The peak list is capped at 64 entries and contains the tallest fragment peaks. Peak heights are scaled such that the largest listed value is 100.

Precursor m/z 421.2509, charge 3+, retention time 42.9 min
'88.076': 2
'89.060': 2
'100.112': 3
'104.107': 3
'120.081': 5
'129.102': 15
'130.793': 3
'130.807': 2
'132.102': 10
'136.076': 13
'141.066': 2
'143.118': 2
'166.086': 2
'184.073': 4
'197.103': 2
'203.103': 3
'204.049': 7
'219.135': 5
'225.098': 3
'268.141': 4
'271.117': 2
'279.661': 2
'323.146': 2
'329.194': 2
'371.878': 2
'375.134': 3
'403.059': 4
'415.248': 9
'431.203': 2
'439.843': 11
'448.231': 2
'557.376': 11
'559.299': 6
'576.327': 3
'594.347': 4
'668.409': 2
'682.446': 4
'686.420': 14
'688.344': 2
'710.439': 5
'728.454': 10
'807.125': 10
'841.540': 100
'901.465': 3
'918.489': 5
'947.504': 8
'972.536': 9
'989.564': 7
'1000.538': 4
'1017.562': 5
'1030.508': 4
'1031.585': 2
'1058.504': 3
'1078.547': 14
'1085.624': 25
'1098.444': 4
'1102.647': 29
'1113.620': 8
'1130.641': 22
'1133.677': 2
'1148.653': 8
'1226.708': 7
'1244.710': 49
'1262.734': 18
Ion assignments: 132.102 y1, 557.376 y5, 686.420 y6, 1133.677 y9, 448.231 b3, 576.327 b4, 918.489 b7, 1017.562 b8, 1130.641 b9, 668.409 y6-H2O, 268.141 b2-NH3, 431.203 b3-NH3, 559.299 b4-NH3, 279.661 b4-H2O 2+, 688.344 b5-NH3, 901.465 b7-NH3, 1000.538 b8-NH3, 1113.620 b9-NH3, 989.564 a8, 1102.647 a9, 415.248 p-H2O 3+, 136.076 immonium Y
Candidates, best first: {"QRYKEGRVIL": "99%"}
Calculated monoisotopic mass: 1260.7303 Da | Mass error: +0.5 ppm | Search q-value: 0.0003 | Source protein: Protein yippee-like 5 (YPEL5, P62699) | Location: 92-101 | Organism: Homo sapiens | Observed mass: 1260.731 Da | Residues whose order the peaks leave open: R2-Y3, G6-R7

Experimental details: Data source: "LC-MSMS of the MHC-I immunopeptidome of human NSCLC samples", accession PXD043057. In terms of species, the sample is from Homo sapiens. Conditions of this sample: material: lung tumor tissue; clinical group: non-small cell lung carcinoma; extract: MHC class I immunoprecipitation (W6/32), eluted peptides. The samples were not digested with a protease. Spectrometer: orbitrap.